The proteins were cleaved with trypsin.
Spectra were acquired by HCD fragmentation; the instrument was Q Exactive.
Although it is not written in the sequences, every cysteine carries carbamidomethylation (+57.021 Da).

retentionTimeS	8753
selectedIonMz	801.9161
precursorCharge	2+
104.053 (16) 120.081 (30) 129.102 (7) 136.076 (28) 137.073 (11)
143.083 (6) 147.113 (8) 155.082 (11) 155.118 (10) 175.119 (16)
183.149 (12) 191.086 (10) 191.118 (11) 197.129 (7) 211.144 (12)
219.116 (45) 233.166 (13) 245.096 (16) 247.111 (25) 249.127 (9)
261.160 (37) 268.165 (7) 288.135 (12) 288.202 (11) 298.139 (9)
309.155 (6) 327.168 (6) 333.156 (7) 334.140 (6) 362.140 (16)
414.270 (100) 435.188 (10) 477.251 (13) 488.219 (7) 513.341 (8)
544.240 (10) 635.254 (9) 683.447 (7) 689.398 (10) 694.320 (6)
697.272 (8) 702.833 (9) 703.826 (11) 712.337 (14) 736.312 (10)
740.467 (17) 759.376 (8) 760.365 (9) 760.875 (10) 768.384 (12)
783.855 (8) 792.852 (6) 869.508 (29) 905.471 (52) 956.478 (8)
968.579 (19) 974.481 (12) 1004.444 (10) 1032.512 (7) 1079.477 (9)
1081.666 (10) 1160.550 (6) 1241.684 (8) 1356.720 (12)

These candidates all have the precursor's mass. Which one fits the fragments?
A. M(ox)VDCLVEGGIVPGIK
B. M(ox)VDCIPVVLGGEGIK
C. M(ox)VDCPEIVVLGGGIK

M(ox)VDCLVEGGIVPGIK, labeled A. b and y ions with a match: 13 for A, 8 for B and 6 for C.

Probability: 99%
Ion assignments: 104.05 is imm M; 129.10 is y1-18; 147.11 is y1; 219.12 is a2; 247.11 is b2; 268.17 is int. PGI; 298.14 is b3-64; 334.14 is a3; 362.14 is b3; 414.27 is y4; 488.22 is int. VDCL; 513.34 is y5; 635.25 is b5; 683.45 is y7; 740.47 is y8; 869.51 is y9; 968.58 is y10; 1081.67 is y11; 1241.68 is y12; 1356.72 is y13